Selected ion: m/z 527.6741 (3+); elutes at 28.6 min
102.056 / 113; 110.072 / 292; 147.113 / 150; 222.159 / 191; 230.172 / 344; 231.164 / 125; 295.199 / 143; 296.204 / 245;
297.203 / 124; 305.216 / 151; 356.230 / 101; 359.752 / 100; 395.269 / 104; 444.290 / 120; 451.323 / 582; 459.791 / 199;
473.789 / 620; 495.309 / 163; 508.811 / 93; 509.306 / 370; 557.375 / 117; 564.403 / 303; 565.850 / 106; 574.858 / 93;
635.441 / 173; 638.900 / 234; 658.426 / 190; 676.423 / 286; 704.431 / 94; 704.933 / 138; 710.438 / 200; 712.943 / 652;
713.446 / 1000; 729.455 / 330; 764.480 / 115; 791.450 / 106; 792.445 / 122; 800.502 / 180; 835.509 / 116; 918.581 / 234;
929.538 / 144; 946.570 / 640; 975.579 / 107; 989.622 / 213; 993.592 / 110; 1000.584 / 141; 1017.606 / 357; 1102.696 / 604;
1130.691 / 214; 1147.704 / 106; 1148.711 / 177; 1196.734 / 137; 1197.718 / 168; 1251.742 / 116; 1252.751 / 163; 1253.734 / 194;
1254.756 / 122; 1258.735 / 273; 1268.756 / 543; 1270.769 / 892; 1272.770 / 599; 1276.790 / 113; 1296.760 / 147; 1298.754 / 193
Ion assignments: 451.323 (y1 +K[+304.2071]); 564.403 (y2 +L); 635.441 (y3 +A); 764.480 (y4 +E); 231.164 (b1^2 +[+304.2071]-R); 946.570 (b6); 473.789 (b6^2); 1017.606 (b7 +A); 509.306 (b7^2); 1130.691 (b8 +L); 565.850 (b8^2); 495.309 (y7-H2O^2); 1102.696 (y8-H2O); 557.375 (b2-NH3); 658.426 (b3-NH3); 729.455 (b4-NH3); 800.502 (b5-NH3); 929.538 (b6-NH3); 1000.584 (b7-NH3); 102.056 (imm(E)); 305.216 (intact tag)
Putative peptide: [+304.2071]-RITAAEALK[+304.2071]
Chance of being right: 99%
Modifications: a TMTpro tag on the N-terminus and a TMTpro tag on K9; Mass error: +6.2 ppm; Matched intensity: 37%; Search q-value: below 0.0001

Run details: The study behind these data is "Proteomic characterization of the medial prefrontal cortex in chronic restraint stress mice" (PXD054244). This one is from Mus musculus. The sample: material: medial prefrontal cortex. Enzymatic digestion was performed using trypsin. For these measurements the instrument was Orbitrap Fusion Lumos.